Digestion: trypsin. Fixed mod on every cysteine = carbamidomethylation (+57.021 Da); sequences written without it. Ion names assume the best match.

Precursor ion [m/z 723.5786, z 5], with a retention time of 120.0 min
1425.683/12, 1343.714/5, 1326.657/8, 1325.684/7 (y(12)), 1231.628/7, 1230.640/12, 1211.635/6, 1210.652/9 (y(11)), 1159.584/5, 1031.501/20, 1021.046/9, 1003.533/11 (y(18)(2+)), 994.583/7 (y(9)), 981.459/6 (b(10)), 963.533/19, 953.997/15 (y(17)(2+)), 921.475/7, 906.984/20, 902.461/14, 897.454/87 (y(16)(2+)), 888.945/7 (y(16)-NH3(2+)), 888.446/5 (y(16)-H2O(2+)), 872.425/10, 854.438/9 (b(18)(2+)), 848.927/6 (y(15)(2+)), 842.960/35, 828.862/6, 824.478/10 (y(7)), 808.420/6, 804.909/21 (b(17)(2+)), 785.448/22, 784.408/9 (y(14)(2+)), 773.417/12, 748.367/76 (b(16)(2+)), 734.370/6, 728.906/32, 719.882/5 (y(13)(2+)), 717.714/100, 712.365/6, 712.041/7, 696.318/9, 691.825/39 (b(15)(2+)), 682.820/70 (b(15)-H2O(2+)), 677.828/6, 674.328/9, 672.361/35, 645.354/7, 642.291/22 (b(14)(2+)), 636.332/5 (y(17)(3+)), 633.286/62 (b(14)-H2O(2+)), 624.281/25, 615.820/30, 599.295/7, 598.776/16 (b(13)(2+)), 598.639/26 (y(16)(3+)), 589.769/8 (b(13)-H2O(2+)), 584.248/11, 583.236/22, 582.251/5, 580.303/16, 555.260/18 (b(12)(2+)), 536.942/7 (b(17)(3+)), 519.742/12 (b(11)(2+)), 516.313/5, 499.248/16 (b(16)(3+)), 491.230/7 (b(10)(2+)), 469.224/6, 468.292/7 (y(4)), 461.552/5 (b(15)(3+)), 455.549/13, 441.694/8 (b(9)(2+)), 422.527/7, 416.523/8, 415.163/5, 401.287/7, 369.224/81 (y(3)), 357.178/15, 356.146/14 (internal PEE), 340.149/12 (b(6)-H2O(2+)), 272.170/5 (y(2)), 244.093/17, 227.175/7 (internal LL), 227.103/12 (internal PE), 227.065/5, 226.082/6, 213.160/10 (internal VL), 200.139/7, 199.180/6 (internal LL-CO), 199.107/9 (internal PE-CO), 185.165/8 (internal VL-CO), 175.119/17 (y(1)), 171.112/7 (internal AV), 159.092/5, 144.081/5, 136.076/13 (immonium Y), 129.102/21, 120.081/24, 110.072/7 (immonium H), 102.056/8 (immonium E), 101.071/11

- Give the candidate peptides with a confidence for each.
  HYASHTGGAVGASSVLLVLPEELDSEAVNNKVPPR
Match probability: 99%
Alternatives: none close
Probable second peptide in the scan: QDLQDLLIAKEEQEDLLR, 3+, precursor 723.72. Ions: 244.093 b(2) | 357.178 b(3) | 401.287 y(3) | 516.313 y(4) | 645.354 y(5) | 773.417 y(6) | 902.461 y(7) | 1031.501 y(8) | 1343.714 y(11)